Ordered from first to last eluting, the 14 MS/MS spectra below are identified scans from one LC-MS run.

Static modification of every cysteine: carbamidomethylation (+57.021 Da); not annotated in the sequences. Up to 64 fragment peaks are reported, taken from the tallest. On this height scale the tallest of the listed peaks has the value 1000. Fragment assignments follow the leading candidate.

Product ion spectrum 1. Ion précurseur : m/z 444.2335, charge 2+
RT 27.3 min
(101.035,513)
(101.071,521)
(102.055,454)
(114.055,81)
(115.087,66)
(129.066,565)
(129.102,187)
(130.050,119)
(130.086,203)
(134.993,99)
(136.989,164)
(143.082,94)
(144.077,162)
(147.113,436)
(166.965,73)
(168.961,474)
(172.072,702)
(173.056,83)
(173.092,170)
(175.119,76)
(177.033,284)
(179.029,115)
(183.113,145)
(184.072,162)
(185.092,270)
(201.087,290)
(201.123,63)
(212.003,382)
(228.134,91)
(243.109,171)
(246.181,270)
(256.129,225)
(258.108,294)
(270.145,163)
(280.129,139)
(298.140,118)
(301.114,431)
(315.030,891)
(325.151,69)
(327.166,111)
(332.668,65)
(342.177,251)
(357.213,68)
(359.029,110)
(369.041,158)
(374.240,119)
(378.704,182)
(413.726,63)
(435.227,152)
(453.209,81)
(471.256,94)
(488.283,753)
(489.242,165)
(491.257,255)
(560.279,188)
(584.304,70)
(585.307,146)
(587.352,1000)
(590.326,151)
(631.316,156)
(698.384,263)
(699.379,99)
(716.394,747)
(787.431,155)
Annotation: y_1 = 147.11, y_2 = 246.18, y_3 = 374.24, y_4 = 488.28, y_5 = 587.35, y_6 = 716.39, y_7 = 787.43, b_1 = 101.04, b_2 = 172.07, b_3 = 301.11, y_1-H2O = 129.10, y_1-NH3 = 130.09, y_3-NH3 = 357.21, y_4-NH3 = 471.26, y_6-H2O = 698.38, a_2 = 144.08, p-H2O 2+ = 435.23, AE-CO internal = 173.09, AE internal = 201.09, QV internal = 228.13, NQ internal = 243.11, VNQ internal = 342.18, imm(Q) = 101.07, imm(E) = 102.06
Match: [+43.0058]-GAEVNQVK
Confidence: 99%
Modifications: carbamylation on the N-terminus; Calculated mass: 886.4508 Da; Precursor mass error: +1.8 ppm; Order not shown by the fragments: none

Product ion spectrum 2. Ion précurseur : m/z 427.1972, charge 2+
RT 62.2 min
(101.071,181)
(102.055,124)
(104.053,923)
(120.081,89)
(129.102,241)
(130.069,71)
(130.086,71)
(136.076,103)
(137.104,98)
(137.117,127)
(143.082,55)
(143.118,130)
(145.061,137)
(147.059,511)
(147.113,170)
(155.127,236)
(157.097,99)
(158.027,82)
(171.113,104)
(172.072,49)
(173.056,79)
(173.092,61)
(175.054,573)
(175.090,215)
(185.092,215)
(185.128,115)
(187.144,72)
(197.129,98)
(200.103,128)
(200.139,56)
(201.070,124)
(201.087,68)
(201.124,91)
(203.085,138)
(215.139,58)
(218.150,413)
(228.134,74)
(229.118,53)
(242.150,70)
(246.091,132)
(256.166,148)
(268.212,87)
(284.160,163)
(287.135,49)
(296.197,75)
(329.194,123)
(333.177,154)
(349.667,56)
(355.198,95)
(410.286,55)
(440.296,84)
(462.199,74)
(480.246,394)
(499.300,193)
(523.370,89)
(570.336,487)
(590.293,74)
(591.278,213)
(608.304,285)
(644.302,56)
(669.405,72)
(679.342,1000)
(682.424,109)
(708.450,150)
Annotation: y_1 = 147.11, y_2 = 218.15, y_3 = 333.18, y_4 = 480.25, y_5 = 608.30, y_6 = 679.34, b_1 = 175.05, b_2 = 246.09, y_1-H2O = 129.10, y_1-NH3 = 130.09, y_2-H2O = 200.14, y_2-NH3 = 201.12, y_5-H2O = 590.29, y_5-NH3 = 591.28, a_1 = 147.06, AQ internal = 200.10, AQFD internal = 462.20, imm(Q) = 101.07, imm(M) = 104.05, imm(F) = 120.08
Match: [+43.0058]-MAQFDAK
Confidence: 99%
Modifications: carbamylation on the N-terminus; Calculated mass: 852.3800 Da; Precursor mass error: -0.2 ppm; Order not shown by the fragments: none

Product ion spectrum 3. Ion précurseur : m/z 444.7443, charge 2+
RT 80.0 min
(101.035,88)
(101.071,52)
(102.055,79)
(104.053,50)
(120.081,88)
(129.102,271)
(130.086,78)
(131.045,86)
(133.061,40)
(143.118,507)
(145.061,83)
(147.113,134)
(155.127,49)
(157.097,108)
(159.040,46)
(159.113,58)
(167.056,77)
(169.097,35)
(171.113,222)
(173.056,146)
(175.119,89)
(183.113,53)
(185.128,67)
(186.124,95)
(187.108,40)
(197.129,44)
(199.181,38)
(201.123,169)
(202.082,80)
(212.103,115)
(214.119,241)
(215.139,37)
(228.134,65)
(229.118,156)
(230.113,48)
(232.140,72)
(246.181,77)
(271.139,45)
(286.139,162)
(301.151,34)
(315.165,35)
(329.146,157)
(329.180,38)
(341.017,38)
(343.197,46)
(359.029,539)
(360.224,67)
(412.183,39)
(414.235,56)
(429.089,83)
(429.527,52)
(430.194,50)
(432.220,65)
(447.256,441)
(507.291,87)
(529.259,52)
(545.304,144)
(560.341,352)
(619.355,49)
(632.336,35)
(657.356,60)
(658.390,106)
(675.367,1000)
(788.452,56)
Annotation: y_1 = 147.11, y_2 = 246.18, y_3 = 360.22, y_4 = 447.26, y_5 = 560.34, y_6 = 675.37, y_7 = 788.45, b_1 = 101.04, b_2 = 214.12, b_3 = 329.15, b_5 = 529.26, y_1-H2O = 129.10, y_1-NH3 = 130.09, y_3-NH3 = 343.20, y_6-H2O = 657.36, y_6-H2O 2+ = 329.18, a_2 = 186.12, a_3 = 301.15, ISN internal = 315.17, ISNV internal = 414.24, DISN internal = 430.19
Match: [+43.0058]-GLDISNVK
Confidence: 99%
Modifications: carbamylation on the N-terminus; Calculated mass: 887.4712 Da; Precursor mass error: +3.1 ppm; Order not shown by the fragments: none

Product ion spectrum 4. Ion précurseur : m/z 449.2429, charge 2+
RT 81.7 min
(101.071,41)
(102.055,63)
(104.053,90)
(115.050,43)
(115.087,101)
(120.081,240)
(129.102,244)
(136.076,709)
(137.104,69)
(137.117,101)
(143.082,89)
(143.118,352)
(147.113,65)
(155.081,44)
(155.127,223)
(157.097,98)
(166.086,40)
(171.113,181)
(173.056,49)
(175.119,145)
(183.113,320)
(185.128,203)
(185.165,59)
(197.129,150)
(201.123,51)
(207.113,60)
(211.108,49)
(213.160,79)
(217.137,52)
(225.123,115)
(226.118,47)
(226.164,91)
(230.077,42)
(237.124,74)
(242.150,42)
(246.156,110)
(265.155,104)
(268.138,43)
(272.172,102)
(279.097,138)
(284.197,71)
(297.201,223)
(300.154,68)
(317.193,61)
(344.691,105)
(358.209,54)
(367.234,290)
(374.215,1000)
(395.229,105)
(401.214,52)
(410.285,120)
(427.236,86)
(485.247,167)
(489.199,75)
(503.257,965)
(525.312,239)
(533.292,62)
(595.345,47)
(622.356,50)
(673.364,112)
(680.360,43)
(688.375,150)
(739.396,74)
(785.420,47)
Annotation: y_1 = 175.12, y_2 = 246.16, y_3 = 317.19, y_4 = 374.22, y_5 = 503.26, y_7 = 673.36, b_2 = 225.12, b_4 = 395.23, y_5-H2O = 485.25, b_2-H2O = 207.11, a_2 = 197.13, a_4 = 367.23, LGL internal = 284.20, GLE internal = 300.15, imm(Q) = 101.07, imm(E) = 102.06
Match: [-17.0265]-QLGLEGAAR
Confidence: 99%
Modifications: cyclisation to pyroglutamate on the N-terminus; Calculated mass: 896.4716 Da; Precursor mass error: -0.4 ppm; Order not shown by the fragments: Q1-L2, G3-L4

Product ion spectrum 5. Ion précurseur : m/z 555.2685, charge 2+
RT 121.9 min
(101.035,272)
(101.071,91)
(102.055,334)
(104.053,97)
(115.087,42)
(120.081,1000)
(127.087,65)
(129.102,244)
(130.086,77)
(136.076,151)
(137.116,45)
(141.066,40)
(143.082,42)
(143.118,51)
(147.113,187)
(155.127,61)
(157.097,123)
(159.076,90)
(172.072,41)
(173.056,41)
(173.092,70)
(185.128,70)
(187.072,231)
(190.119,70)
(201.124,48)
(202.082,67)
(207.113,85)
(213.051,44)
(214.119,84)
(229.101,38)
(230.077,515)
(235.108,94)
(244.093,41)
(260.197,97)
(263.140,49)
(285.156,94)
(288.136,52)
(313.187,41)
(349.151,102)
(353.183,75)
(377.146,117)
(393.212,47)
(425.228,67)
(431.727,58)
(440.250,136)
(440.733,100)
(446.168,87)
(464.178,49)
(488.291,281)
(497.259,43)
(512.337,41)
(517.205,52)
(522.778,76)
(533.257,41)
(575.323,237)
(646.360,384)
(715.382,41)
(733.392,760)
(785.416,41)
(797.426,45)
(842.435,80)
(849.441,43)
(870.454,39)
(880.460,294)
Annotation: y_1 = 147.11, y_2 = 260.20, y_4 = 488.29, y_5 = 575.32, y_6 = 646.36, y_7 = 733.39, y_8 = 880.46, y_8 2+ = 440.73, b_1 = 101.04, b_2 = 230.08, b_3 = 377.15, b_4 = 464.18, y_1-H2O = 129.10, y_1-NH3 = 130.09, y_7-H2O = 715.38, y_8-H2O 2+ = 431.73, b_4-H2O = 446.17, b_5-H2O = 517.21, a_2 = 202.08, a_3 = 349.15, SA-H2O internal = 141.07, SA internal = 159.08, FS-CO internal = 207.11, PM internal = 229.10, FS internal = 235.11, imm(E) = 102.06, imm(M) = 104.05, imm(F) = 120.08
Match: [+43.0058]-GEFSASPMLK
Confidence: 99%
Modifications: carbamylation on the N-terminus; Calculated mass: 1108.5223 Da; Precursor mass error: +0.1 ppm; Order not shown by the fragments: P7-M8

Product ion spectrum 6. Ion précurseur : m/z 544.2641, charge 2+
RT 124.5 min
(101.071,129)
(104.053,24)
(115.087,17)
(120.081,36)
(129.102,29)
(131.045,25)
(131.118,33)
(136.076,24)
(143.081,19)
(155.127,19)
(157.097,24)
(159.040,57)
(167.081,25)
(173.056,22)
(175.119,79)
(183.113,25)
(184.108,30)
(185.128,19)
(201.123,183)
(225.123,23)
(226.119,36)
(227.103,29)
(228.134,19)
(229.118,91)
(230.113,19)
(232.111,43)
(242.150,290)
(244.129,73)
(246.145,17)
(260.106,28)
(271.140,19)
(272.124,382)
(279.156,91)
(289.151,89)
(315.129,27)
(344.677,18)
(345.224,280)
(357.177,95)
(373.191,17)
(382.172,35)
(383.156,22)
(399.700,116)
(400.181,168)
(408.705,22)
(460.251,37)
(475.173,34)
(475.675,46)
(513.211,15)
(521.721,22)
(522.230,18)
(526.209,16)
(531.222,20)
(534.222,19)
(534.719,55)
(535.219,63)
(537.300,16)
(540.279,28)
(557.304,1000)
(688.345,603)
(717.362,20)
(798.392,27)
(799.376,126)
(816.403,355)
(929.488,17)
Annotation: y_1 = 175.12, y_3 = 345.22, y_4 = 460.25, y_5 = 557.30, y_5 2+ = 279.16, y_6 = 688.35, y_6 2+ = 344.68, y_7 = 816.40, y_7 2+ = 408.71, y_8 = 929.49, b_1 = 159.04, b_2 = 272.12, b_3 = 400.18, b_4 = 531.22, y_5-NH3 = 540.28, y_7-H2O = 798.39, y_7-NH3 = 799.38, y_7-H2O 2+ = 399.70, b_3-H2O = 382.17, b_3-NH3 = 383.16, b_4-H2O = 513.21, a_1 = 131.05, a_2 = 244.13, DG internal = 173.06, QM-CO internal = 232.11, IQ internal = 242.15, QM internal = 260.11, IQM internal = 373.19, imm(Q) = 101.07, imm(M) = 104.05
Match: [+43.0058]-DIQMPDGIR
Confidence: 99%
Modifications: carbamylation on the N-terminus; Calculated mass: 1086.5128 Da; Precursor mass error: +0.8 ppm; Order not shown by the fragments: G7-I8

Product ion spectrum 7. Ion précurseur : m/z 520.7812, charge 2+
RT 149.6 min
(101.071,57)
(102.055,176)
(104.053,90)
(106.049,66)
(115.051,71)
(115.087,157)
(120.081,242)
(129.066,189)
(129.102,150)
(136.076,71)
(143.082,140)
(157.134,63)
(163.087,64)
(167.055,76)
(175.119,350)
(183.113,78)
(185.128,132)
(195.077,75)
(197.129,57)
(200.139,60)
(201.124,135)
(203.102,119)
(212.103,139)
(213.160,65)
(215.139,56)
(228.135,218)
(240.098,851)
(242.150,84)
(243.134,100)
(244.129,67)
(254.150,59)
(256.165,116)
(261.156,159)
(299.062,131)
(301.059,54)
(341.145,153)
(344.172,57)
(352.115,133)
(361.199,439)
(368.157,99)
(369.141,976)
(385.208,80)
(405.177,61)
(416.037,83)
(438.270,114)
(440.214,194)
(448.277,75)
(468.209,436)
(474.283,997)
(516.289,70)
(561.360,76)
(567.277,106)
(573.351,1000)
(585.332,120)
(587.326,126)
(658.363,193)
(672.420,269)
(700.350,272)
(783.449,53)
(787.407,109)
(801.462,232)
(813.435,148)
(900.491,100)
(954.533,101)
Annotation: y_1 = 175.12, y_2 = 361.20, y_3 = 474.28, y_4 = 573.35, y_5 = 672.42, y_6 = 801.46, b_2 = 240.10, b_3 = 369.14, b_4 = 468.21, b_5 = 567.28, y_2-NH3 = 344.17, y_6-H2O = 783.45, b_3-NH3 = 352.12, a_2 = 212.10, a_3 = 341.15, a_4 = 440.21, VL internal = 213.16, imm(Q) = 101.07, imm(E) = 102.06
Match: [-17.0265]-QQEVVLWR
Confidence: 99%
Modifications: cyclisation to pyroglutamate on the N-terminus; Calculated mass: 1039.5451 Da; Precursor mass error: +2.7 ppm; Order not shown by the fragments: Q1-Q2

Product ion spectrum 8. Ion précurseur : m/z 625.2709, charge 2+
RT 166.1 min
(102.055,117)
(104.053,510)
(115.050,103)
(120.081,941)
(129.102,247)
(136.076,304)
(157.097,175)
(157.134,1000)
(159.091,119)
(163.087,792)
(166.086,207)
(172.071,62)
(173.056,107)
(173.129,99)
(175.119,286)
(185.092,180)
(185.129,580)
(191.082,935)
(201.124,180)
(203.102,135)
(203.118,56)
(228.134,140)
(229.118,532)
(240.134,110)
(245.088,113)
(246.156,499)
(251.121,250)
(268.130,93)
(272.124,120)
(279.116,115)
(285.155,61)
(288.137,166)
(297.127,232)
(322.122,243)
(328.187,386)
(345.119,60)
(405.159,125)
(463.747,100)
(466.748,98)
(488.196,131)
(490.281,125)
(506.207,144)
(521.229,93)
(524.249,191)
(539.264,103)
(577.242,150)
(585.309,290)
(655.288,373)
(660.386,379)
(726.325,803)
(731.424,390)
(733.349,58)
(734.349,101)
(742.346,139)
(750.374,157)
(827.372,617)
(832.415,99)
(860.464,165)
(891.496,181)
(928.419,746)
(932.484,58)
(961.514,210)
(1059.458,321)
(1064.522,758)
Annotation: y_1 = 175.12, y_2 = 246.16, y_4 = 524.25, y_5 = 655.29, y_6 = 726.33, y_7 = 827.37, y_8 = 928.42, y_9 = 1059.46, b_1 = 191.08, b_2 = 322.12, y_9-H2O 2+ = 521.23, b_3-H2O = 405.16, b_4-H2O = 506.21, b_5-H2O = 577.24, a_1 = 163.09, TT-H2O internal = 185.09, TT internal = 203.10, imm(M) = 104.05, imm(F) = 120.08, imm(Y) = 136.08
Match: [+43.0058]-FMTTAMYDAR
Confidence: 99%
Modifications: carbamylation on the N-terminus; Calculated mass: 1248.5267 Da; Precursor mass error: +0.4 ppm; Order not shown by the fragments: Y7-D8

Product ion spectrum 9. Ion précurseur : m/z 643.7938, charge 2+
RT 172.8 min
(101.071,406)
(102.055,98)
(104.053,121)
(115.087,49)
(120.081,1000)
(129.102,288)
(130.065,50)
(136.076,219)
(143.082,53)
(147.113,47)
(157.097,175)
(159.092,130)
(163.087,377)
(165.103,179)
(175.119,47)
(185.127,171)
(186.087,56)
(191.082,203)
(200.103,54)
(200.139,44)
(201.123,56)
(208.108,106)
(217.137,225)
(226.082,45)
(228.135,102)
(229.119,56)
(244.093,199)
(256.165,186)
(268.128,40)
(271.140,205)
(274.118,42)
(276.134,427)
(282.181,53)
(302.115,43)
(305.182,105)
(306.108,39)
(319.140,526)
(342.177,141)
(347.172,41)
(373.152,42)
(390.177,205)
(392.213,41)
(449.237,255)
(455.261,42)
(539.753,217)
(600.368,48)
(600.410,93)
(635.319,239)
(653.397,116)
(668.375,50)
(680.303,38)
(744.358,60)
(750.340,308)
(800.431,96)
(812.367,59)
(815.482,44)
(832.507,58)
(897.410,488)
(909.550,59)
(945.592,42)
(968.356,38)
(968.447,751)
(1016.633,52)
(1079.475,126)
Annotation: y_1 = 147.11, y_3 = 305.18, y_4 = 392.21, y_5 = 449.24, y_6 = 635.32, y_7 = 750.34, y_8 = 897.41, y_9 = 968.45, b_1 = 191.08, b_2 = 319.14, b_3 = 390.18, y_1-H2O = 129.10, y_2-H2O = 200.14, y_2-NH3 = 201.12, y_10-NH3 = 1079.48, y_10-H2O 2+ = 539.75, b_2-NH3 = 302.12, b_3-NH3 = 373.15, a_1 = 163.09, QA internal = 200.10, QAF internal = 347.17, imm(Q) = 101.07, imm(F) = 120.08, imm(W) = 159.09
Match: [+43.0058]-FQAFDWGSSAK
Confidence: 99%
Modifications: carbamylation on the N-terminus; Calculated mass: 1285.5728 Da; Precursor mass error: +0.2 ppm; Order not shown by the fragments: S9-A10

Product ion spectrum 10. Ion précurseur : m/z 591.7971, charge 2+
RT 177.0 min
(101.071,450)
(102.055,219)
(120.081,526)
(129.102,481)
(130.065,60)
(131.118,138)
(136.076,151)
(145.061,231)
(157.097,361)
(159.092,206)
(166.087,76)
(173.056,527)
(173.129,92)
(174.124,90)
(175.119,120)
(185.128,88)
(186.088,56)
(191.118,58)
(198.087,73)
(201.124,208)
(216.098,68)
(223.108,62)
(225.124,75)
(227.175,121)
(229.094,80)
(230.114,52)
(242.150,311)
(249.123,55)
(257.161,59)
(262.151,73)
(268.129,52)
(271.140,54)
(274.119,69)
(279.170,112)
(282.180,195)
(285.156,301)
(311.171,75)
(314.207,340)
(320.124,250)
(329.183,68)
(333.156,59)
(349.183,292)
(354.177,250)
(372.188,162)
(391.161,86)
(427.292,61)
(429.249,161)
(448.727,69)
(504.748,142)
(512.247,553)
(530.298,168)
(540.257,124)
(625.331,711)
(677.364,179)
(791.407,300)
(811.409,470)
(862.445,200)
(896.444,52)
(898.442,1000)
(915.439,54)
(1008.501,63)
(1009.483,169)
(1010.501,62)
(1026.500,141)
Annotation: y_1 = 175.12, y_2 = 262.15, y_3 = 349.18, y_4 = 512.25, y_5 = 625.33, y_6 = 811.41, y_7 = 898.44, y_8 = 1026.50, b_1 = 157.10, b_2 = 285.16, b_3 = 372.19, y_8-NH3 = 1009.48, y_8-H2O 2+ = 504.75, b_2-NH3 = 268.13, b_3-H2O = 354.18, b_4-H2O = 540.26, a_1 = 129.10, a_2 = 257.16, QS-H2O internal = 198.09, QS internal = 216.10, SW internal = 274.12, imm(Q) = 101.07, imm(Y) = 136.08, imm(W) = 159.09
Match: [+43.0058]-LQSWLYSSR
Confidence: 99%
Modifications: carbamylation on the N-terminus; Calculated mass: 1181.5829 Da; Precursor mass error: -2.8 ppm; Order not shown by the fragments: none

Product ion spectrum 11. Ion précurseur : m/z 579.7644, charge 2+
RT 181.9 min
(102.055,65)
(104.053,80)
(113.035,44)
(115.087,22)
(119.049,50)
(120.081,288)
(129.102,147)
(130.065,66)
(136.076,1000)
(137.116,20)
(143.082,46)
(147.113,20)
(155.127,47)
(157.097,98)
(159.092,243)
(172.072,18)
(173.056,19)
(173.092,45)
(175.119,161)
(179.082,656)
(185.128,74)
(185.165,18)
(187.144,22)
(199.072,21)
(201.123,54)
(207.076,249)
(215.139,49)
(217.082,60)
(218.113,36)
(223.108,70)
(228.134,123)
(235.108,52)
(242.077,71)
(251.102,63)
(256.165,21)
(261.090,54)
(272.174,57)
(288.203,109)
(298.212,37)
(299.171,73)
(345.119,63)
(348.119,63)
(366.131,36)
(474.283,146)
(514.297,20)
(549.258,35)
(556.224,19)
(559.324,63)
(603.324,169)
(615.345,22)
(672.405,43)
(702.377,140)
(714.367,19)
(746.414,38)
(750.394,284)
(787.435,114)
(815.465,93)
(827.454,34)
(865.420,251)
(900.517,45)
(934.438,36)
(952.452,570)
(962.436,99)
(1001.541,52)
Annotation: y_1 = 175.12, y_2 = 288.20, y_3 = 474.28, y_4 = 603.32, y_5 = 750.39, y_6 = 865.42, y_7 = 952.45, b_1 = 207.08, y_7-H2O = 934.44, a_1 = 179.08, imm(E) = 102.06, imm(F) = 120.08, imm(Y) = 136.08, imm(W) = 159.09
Match: [+43.0058]-YSDFEWLR
Confidence: 99%
Modifications: carbamylation on the N-terminus; Calculated mass: 1157.5142 Da; Precursor mass error: +0.1 ppm; Order not shown by the fragments: none

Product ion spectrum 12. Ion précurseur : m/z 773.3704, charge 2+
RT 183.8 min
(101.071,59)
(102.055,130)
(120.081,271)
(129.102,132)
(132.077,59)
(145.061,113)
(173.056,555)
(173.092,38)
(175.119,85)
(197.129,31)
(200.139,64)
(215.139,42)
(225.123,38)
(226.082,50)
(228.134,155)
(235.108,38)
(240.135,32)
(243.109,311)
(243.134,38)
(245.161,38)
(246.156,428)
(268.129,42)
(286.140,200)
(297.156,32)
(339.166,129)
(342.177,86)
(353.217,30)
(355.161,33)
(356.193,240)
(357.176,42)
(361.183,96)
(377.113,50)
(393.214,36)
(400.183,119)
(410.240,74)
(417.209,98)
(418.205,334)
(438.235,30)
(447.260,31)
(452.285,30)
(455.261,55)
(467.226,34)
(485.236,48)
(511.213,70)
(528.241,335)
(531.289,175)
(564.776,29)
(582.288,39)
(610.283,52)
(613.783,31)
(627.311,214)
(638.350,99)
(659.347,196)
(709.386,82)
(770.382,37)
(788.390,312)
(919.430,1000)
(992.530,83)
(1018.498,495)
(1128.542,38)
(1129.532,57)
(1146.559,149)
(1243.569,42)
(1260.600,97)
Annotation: y_1 = 175.12, y_2 = 246.16, y_3 = 361.18, y_4 = 418.21, y_5 = 531.29, y_6 = 659.35, y_7 = 788.39, y_8 = 919.43, y_9 = 1018.50, y_10 = 1146.56, y_11 = 1260.60, b_1 = 173.06, b_2 = 286.14, b_3 = 400.18, b_4 = 528.24, b_5 = 627.31, b_9 = 1128.54, y_7-H2O = 770.38, y_10-NH3 = 1129.53, y_10-H2O 2+ = 564.78, y_11-NH3 = 1243.57, b_2-H2O = 268.13, b_4-NH3 = 511.21, b_5-NH3 = 610.28, a_1 = 145.06, LN-CO internal = 200.14, LN internal = 228.13, NQ internal = 243.11, NQV internal = 342.18, LNQ internal = 356.19, LGDA internal = 357.18, LNQV internal = 455.26, imm(Q) = 101.07, imm(E) = 102.06
Match: [+43.0058]-ELNQVMEQLGDAR
Confidence: 99%
Modifications: carbamylation on the N-terminus; Calculated mass: 1544.7253 Da; Precursor mass error: +0.6 ppm; Order not shown by the fragments: none

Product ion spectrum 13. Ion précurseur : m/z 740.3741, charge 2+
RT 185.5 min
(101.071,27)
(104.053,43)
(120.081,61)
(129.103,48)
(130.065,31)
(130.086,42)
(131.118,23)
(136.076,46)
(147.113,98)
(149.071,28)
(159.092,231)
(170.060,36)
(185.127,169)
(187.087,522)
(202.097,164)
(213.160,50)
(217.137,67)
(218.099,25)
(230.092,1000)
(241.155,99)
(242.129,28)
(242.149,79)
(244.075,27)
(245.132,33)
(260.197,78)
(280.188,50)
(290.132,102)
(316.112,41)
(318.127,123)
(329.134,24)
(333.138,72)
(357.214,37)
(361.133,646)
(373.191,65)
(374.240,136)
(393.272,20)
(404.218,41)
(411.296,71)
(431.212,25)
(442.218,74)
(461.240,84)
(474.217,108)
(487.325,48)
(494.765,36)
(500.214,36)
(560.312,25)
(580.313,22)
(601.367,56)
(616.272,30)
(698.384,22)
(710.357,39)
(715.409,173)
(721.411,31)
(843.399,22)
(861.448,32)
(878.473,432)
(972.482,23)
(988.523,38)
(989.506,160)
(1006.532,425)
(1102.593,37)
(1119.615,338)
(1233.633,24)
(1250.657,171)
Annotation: y_1 = 147.11, y_2 = 260.20, y_3 = 374.24, y_4 = 487.33, y_5 = 601.37, y_6 = 715.41, y_7 = 878.47, y_8 = 1006.53, y_9 = 1119.62, y_9 2+ = 560.31, y_10 = 1250.66, b_1 = 230.09, b_2 = 361.13, b_3 = 474.22, y_1-H2O = 129.10, y_1-NH3 = 130.09, y_3-NH3 = 357.21, y_6-NH3 = 698.38, y_7-NH3 = 861.45, y_8-NH3 = 989.51, y_9-NH3 = 1102.59, y_10-NH3 = 1233.63, a_1 = 202.10, a_2 = 333.14, MI-CO internal = 217.14, IQ internal = 242.15, MI internal = 245.13, MIQ internal = 373.19, imm(Q) = 101.07, imm(M) = 104.05, imm(Y) = 136.08, imm(W) = 159.09
Match: [+43.0058]-WMIQYNNLNLK
Confidence: 99%
Modifications: carbamylation on the N-terminus; Calculated mass: 1478.7340 Da; Precursor mass error: -0.3 ppm; Order not shown by the fragments: none

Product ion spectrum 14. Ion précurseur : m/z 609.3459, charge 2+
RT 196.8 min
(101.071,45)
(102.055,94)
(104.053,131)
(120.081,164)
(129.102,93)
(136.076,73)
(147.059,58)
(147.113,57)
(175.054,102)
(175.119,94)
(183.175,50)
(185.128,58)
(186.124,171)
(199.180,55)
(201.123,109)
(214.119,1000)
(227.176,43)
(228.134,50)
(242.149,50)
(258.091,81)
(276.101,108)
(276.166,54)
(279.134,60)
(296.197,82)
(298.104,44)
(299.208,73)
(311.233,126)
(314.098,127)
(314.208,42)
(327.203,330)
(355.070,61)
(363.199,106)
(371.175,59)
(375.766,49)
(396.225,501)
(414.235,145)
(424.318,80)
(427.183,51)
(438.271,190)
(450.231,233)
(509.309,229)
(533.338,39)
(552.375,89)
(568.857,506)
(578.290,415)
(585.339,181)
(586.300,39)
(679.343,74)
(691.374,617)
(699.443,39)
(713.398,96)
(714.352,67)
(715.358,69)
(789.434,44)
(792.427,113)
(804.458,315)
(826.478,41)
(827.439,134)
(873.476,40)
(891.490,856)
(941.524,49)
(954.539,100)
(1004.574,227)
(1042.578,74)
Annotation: y_1 = 175.12, y_2 = 276.17, y_3 = 363.20, y_4 = 450.23, y_5 = 578.29, y_6 = 691.37, y_7 = 804.46, y_8 = 891.49, y_9 = 1004.57, b_2 = 214.12, b_3 = 327.20, b_4 = 414.24, y_8-H2O = 873.48, b_4-H2O = 396.23, b_5-H2O = 509.31, a_2 = 186.12, a_3 = 299.21, IL-CO internal = 199.18, LS internal = 201.12, IL internal = 227.18, IQ internal = 242.15, ILS-H2O internal = 296.20, ILS internal = 314.21, imm(Q) = 101.07
Match: [+43.0058]-GILSLIQSSTR
Confidence: 99%
Modifications: carbamylation on the N-terminus; Calculated mass: 1216.6776 Da; Precursor mass error: -0.2 ppm; Order not shown by the fragments: G1-I2

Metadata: Biological source: Homo sapiens. Experimental condition: material: cells; strain: 143B.TK- and its rho0 derivative (mixed); method: SILAC labelling, Q Exactive; silac mix: rho0 cells versus parental 143B.TK- cells. Digestion of the proteins employed trypsin. The technique used to fragment the peptides was HCD.